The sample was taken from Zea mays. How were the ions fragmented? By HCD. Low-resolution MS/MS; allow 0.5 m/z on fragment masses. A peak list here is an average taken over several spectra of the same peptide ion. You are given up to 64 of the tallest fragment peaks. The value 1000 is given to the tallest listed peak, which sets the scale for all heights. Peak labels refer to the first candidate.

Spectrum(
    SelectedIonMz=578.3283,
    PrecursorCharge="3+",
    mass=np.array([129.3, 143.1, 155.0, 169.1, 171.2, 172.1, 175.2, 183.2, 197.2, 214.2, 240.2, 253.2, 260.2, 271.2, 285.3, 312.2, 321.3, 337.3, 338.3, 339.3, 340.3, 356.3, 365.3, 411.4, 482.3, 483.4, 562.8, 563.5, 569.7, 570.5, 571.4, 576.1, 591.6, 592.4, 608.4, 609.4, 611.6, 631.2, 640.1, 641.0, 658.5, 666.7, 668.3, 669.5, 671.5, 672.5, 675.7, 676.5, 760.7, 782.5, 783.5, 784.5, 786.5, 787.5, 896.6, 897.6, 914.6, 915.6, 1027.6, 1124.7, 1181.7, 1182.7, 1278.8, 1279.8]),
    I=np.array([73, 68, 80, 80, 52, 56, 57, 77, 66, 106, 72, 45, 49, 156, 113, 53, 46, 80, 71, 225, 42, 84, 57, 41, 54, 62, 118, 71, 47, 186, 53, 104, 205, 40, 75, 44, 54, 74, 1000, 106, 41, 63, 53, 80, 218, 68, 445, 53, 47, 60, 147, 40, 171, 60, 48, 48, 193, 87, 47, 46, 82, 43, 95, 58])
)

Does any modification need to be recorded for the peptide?
No reportable modification.

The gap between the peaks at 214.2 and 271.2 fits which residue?
Observed 57.0, residue mass 57.0, matched to glycine (G).

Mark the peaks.
640.1 = y12++ | 675.7 = y13++ | 671.5 = y6 | 591.6 = y11++ | 914.6 = y8 | 570.5 = y5 | 786.5 = y7 | 271.2 = b3 | 562.8 = y10++ | 285.3 = y2-H2O | 214.2 = b2 | 1278.8 = y12 | 915.6 = y8 iso1 | 356.3 = a4 | 1181.7 = y11 | 129.3 = y1-H2O | 672.5 = y6 iso1 | 197.2 = b2-NH3 | 787.5 = y7 iso1 | 1279.8 = y12 iso1 | 571.4 = y5 iso1 | 896.6 = y8-H2O | 1027.6 = y9 | 760.7 = y15++ | 1124.7 = y10 | 253.2 = b3-H2O | 609.4 = b7 | 1182.7 = y11 iso1

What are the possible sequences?
VNGIAPGPIQDTPGLRK (prob. 99%)

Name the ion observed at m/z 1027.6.
Identity of m/z 1027.6: y9 - the last 9 residues (IQDTPGLRK), charge 1+.

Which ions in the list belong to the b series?
b2, b3 and b7.